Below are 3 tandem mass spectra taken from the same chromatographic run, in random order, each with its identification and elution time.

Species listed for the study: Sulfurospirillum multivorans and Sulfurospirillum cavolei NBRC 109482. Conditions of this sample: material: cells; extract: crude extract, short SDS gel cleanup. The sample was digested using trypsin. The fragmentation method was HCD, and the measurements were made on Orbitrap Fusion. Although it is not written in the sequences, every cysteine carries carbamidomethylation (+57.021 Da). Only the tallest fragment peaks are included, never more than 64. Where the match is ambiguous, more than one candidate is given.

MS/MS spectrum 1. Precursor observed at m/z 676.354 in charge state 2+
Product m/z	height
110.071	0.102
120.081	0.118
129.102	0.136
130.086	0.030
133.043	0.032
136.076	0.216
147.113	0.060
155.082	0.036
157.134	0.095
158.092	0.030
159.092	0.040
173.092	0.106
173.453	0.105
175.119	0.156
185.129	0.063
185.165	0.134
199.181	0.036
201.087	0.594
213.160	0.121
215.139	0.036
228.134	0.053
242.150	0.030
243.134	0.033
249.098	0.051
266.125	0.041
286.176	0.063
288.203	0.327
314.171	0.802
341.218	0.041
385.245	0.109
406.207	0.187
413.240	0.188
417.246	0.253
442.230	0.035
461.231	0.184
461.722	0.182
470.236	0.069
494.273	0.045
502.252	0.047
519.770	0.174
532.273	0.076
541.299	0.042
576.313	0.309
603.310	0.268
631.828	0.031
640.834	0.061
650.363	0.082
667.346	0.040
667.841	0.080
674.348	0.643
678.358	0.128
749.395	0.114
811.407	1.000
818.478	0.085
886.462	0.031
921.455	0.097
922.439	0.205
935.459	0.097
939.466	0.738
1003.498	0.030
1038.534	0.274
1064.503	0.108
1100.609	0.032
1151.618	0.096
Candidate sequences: {"AELVQHAADELR": "99%"}
Peak assignments: 110.07 -> imm. H, 158.09 -> y1-NH3, 173.09 -> a2, 175.12 -> y1, 185.17 -> int(LV-CO), 201.09 -> b2, 213.16 -> int(LV), 215.14 -> int(EL-CO), 228.13 -> int(VQ), 243.13 -> int(EL), 266.13 -> int(QH), 286.18 -> a3, 288.20 -> y2, 314.17 -> b3, 341.22 -> int(LVQ), 385.25 -> a4, 406.21 -> y7++, 413.24 -> b4, 417.25 -> y3, 461.23 -> y8-H2O++, 461.72 -> y8-NH3++, 470.24 -> y8++, 519.77 -> y9++, 532.27 -> y4, 541.30 -> b5, 576.31 -> y10++, 603.31 -> y5, 631.83 -> y11-H2O++, 640.83 -> y11++, 650.36 -> a6, 667.35 -> precursor-H2O++, 667.84 -> precursor-NH3++, 674.35 -> y6, 678.36 -> b6, 749.40 -> b7, 811.41 -> y7, 921.46 -> y8-H2O, 922.44 -> y8-NH3, 935.46 -> b9, 939.47 -> y8, 1038.53 -> y9, 1064.50 -> b10, 1151.62 -> y10
Retention time: 77.2 min

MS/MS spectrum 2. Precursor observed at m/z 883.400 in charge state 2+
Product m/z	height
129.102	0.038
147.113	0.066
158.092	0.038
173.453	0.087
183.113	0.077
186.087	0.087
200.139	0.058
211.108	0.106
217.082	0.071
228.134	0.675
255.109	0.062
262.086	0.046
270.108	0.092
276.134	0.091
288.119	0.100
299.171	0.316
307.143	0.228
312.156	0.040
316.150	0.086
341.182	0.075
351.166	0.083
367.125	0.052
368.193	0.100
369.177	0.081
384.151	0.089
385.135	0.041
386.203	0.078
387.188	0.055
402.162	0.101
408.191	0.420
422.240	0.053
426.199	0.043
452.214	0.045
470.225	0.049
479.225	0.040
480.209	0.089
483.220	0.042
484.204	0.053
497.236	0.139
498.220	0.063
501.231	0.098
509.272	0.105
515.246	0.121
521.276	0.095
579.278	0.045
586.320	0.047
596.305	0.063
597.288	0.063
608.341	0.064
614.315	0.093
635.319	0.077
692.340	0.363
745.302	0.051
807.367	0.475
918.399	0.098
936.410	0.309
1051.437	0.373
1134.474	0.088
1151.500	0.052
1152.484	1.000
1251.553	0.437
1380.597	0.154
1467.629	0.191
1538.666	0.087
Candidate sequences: {"LNASEVTDEN[Deamidated]GNITCK": "99%"}
Peak assignments: 129.10 -> y1-H2O, 147.11 -> y1, 158.09 -> int(NA-CO), 186.09 -> int(NA), 200.14 -> a2, 211.11 -> b2-NH3, 217.08 -> int(SE), 228.13 -> b2, 262.09 -> int(TC), 270.11 -> int(ASE-H2O), 288.12 -> int(ASE), 299.17 -> b3, 307.14 -> y2, 316.15 -> int(SEV), 368.19 -> b4-H2O, 369.18 -> b4-NH3, 386.20 -> b4, 387.19 -> int(ASEV), 402.16 -> int(NASE), 408.19 -> y3, 497.24 -> b5-H2O, 498.22 -> b5-NH3, 515.25 -> b5, 521.28 -> y4, 586.32 -> a6, 596.31 -> b6-H2O, 597.29 -> b6-NH3, 614.32 -> b6, 635.32 -> y5, 692.34 -> y6, 807.37 -> y7, 918.40 -> y8-H2O, 936.41 -> y8, 1051.44 -> y9, 1134.47 -> y10-H2O, 1152.48 -> y10, 1251.55 -> y11, 1380.60 -> y12, 1467.63 -> y13, 1538.67 -> y14
Retention time: 36.7 min

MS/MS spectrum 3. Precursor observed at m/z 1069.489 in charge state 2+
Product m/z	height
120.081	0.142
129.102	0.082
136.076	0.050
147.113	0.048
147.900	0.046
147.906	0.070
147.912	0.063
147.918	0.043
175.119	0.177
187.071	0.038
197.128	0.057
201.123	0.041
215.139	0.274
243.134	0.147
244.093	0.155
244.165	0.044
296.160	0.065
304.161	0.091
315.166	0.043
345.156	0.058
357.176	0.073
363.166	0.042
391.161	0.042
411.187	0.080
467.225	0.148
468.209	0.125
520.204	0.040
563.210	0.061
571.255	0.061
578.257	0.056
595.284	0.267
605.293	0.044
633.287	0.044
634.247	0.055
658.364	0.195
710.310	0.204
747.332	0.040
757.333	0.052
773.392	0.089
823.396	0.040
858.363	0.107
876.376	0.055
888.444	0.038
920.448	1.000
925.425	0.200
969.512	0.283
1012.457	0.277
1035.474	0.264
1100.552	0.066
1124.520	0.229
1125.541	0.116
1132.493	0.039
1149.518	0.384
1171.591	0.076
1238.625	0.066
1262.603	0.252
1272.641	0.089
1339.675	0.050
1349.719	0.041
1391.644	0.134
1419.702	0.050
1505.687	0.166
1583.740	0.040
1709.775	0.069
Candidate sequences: {"EIAN[Deamidated]GFNELNDPLDQYER": "99%"}
Peak assignments: 120.08 -> imm. F, 136.08 -> imm. Y, 175.12 -> y1, 187.07 -> int(AN[Deamidated]), 215.14 -> a2, 243.13 -> b2, 244.09 -> int(NE), 296.16 -> b3-H2O, 304.16 -> y2, 357.18 -> int(NEL), 391.16 -> int(FNE), 411.19 -> b4-H2O, 467.23 -> y3, 468.21 -> b5-H2O, 578.26 -> y4-NH3, 595.28 -> y4, 605.29 -> a6, 633.29 -> b6, 710.31 -> y5, 747.33 -> b7, 823.40 -> y6, 858.36 -> b8-H2O, 876.38 -> b8, 920.45 -> y7, 1035.47 -> y8, 1132.49 -> y9-NH3, 1149.52 -> y9, 1262.60 -> y10, 1391.64 -> y11, 1505.69 -> y12, 1709.78 -> y14
Retention time: 69.4 min